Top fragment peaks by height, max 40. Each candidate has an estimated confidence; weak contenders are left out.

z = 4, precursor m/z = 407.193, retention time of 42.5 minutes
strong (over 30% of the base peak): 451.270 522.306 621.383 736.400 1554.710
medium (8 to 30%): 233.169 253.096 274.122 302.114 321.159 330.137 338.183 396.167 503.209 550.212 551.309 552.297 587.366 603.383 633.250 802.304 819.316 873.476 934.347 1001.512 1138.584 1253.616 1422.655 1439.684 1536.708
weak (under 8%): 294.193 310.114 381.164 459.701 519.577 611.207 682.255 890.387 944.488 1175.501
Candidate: ADWDHGAHDVALYR
Confidence: 99%
Modified residues: none | Backbone bonds with an ion: 11 of 13 | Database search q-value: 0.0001 | From protein: Collagen alpha-1(XII) chain (LOC110498058, A0A8C7NZF2)
Interpreted peaks:
ion	m/z
internal DW	302.11
internal DHG	310.11
y2-NH3	321.16
y2	338.18
y3	451.27
y4	522.31
y5	621.38
b6	682.26
y6	736.40
y8	944.49
y9	1001.51
y10	1138.58
b11	1175.50
y11	1253.62
y12-NH3	1422.66
y12	1439.68
y13-H2O	1536.71
y13	1554.71

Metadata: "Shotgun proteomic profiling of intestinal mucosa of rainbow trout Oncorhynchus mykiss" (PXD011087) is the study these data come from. The sample analysed here came from Oncorhynchus mykiss. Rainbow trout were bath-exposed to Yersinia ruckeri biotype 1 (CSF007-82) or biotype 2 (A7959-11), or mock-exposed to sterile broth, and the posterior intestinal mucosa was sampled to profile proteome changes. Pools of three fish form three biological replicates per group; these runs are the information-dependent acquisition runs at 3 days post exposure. Conditions of this sample: material: posterior intestinal mucosa; treatment: mock exposure (sterile tryptic soya broth); time: 3 days post exposure; extract: FASP tryptic digest. Proteolysis was carried out with trypsin. Spectra from TripleTOF 5600.